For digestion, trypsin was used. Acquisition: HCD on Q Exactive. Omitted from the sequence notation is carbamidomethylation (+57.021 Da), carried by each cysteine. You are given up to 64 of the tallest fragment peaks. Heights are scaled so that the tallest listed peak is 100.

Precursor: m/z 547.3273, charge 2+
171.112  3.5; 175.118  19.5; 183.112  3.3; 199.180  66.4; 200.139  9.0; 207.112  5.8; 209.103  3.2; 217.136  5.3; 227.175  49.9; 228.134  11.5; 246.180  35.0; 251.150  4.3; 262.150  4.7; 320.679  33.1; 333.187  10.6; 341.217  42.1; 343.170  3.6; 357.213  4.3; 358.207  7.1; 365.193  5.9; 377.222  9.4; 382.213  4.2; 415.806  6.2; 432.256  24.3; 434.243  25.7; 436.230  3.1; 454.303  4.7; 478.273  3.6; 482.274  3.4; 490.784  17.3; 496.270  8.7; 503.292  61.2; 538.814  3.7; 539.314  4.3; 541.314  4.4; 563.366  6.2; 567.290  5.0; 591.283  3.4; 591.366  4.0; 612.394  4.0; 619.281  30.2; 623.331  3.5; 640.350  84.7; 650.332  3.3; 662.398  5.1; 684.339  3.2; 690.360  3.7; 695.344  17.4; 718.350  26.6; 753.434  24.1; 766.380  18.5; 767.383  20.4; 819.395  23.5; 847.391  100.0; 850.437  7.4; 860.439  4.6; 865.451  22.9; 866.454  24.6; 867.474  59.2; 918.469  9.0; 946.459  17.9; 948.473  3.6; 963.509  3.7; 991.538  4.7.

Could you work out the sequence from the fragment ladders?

Precursor at m/z 547.3273 and 2+, hence neutral mass 1092.640 Da.

The y series is read from the C-terminus and starts from water plus a proton (19.018):
y1 175.118: +156.100 = R
y2 262.150: +87.032 = S
y3 333.187: +71.037 = A
y4 432.256: +99.069 = V
y5 503.292: +71.036 = A
y6 640.350: +137.058 = H
y7 753.434: +113.084 = L/I
y8 867.474: +114.040 = N
Interval from the last y ion to the full peptide (MH+): 226.17 = possibly L/I + L/I

b series | from N-terminus | start H+ (1.007):
b2 227.175: +226.168 = possibly L/I + L/I
b3 341.217: +114.042 = N
b4 454.303: +113.086 = L/I
b6 662.398: +208.095 = a gap, perhaps A + H

That gives [226.168 Da]NLHAVASR; these steps do not settle the rest. Each L may be isoleucine.

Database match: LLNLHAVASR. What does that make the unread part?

- LL: calculated 226.168, observed 226.168
Calculated mass 1092.640 Da; observed 1092.640 Da.

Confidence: 99%
Interpreted peaks:
int AV 171.112
y1 175.118
a2 199.180
int LN-CO 200.139
int HA 209.103
b2 227.175
int LN 228.134
int LH 251.150
y2 262.150
y6^2 320.679
y3 333.187
b3 341.217
int NLH 365.193
y7^2 377.222
y4 432.256
y8^2 434.243
int NLHA 436.230
b4 454.303
int LNLH 478.273
y9-NH3^2 482.274
y9^2 490.784
y5 503.292
p-NH3^2 538.814
p-NH3^2 13C 539.314
y6 640.350
b6 662.398
y7 753.434
y8 867.474
Another precursor seems to contribute: LIVAGASAYAR/2 at m/z 546.31, with y5 567.290, y7 695.344, y8 766.380, y9 865.451